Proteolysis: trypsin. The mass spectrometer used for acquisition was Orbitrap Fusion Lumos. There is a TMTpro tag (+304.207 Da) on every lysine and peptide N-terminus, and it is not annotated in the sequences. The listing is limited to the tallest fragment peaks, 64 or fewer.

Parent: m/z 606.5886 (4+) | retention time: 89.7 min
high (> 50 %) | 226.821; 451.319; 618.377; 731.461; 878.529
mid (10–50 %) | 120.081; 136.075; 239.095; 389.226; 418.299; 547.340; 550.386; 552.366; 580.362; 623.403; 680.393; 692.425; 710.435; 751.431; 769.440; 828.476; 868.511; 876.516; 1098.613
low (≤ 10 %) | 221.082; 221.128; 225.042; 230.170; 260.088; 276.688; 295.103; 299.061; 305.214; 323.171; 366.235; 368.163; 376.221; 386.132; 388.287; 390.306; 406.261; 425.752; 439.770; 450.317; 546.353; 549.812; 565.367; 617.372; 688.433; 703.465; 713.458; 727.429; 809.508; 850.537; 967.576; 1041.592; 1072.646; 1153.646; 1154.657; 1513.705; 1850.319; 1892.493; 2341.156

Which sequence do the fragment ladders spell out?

In neutral form, the 4+ precursor at m/z 606.5886 has a mass of 2422.325 Da.

y ladder from the C-terminus, baseline water + proton = 19.018:
y1 451.319: +432.301 = K(+304.21)
y2 552.366: +101.047 = T
y3 623.403: +71.037 = A
y4 710.435: +87.032 = S
y5 809.508: +99.073 = V
MH+ minus the last y ion: 1613.82 = a gap that this step does not resolve

Start at 1.007 (a proton) and follow the b series from the N-terminus:
b1 418.299: +417.292 = L/I with the terminal +304.21
b2 547.340: +129.041 = E
b3 618.377: +71.037 = A
b4 731.461: +113.084 = L/I
b5 878.529: +147.068 = F
b6 1041.592: +163.063 = Y
b7 1098.613: +57.021 = G

The complement of y 809.508 lies 516.22 from b 1098.613: a gap that this step does not resolve

Partial sequence: LEALFYG<516.22>VSATK. L = Leu or Ile.

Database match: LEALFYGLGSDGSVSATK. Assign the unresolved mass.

516.22: LGSDGS, 516.218 by calculation
Total: 2422.324 Da calculated, 2422.325 Da from the precursor.

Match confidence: 99%
Annotated peaks:
| m/z | ion |
|---|---|
| 731.461 | b4 |
| 451.319 | y1 |
| 618.377 | b3 |
| 878.529 | b5 |
| 710.435 | y4 |
| 552.366 | y2 |
| 136.075 | imm. Y |
| 120.081 | imm. F |
| 623.403 | y3 |
| 547.340 | b2 |
| 1098.613 | b7 |
| 692.425 | y4-H2O |
| 418.299 | b1 |
| 850.537 | a5 |
| 703.465 | a4 |
| 809.508 | y5 |
| 305.214 | whole tag |
| 1041.592 | b6 |
| 260.088 | int GSD |
| 439.770 | y6-H2O++ |
| 276.688 | y2++ |
| 390.306 | a1 |
| 368.163 | int FYG |